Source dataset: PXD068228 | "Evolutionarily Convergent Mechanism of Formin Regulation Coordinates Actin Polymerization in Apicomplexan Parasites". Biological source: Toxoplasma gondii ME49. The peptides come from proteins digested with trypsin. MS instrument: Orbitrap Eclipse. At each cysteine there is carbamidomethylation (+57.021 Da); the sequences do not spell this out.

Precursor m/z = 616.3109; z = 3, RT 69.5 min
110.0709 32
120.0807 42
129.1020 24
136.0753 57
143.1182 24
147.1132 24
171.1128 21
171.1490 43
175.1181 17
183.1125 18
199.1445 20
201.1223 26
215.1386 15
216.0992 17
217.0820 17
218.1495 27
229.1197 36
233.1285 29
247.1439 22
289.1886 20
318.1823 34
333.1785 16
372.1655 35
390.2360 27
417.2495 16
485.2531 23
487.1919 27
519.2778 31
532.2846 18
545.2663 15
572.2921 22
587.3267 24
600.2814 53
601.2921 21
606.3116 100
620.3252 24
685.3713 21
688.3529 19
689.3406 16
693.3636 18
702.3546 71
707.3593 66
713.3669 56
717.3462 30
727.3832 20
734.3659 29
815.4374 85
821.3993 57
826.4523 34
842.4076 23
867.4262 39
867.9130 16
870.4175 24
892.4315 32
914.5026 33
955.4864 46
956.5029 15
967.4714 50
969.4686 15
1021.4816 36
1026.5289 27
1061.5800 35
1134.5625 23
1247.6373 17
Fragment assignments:
Imm-H: 110.0709
y1-H2O: 129.1020
Imm-Y: 136.0753
y1: 147.1132
a2: 201.1223
int. SQ: 216.0992
int. SE: 217.0820
y2: 218.1495
b2: 229.1197
y3: 289.1886
int. AYH: 372.1655
y4: 390.2360
int. AYHL: 485.2531
int. DAYH: 487.1919
y5: 519.2778
b5: 600.2814
y6: 606.3116
a6: 685.3713
b6: 713.3669
y7-NH3: 717.3462
y7: 734.3659
y8: 821.3993
b7: 826.4523
b16-NH3(2+): 842.4076
y16(2+): 867.4262
y9: 892.4315
b8: 955.4864
y10: 1021.4816
b9: 1026.5289
y11: 1134.5625
y12: 1247.6373
Peptide candidates:
1. LDAYHLLEASQSETAAK (confident)
PTMs: none | Precursor mass error: +0.0 ppm | Matched intensity: 53% | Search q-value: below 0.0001 | Protein match: Uncharacterized protein (TGME49_245450, A0A125YKF9) | Position in protein: 71-87 | Species: Toxoplasma gondii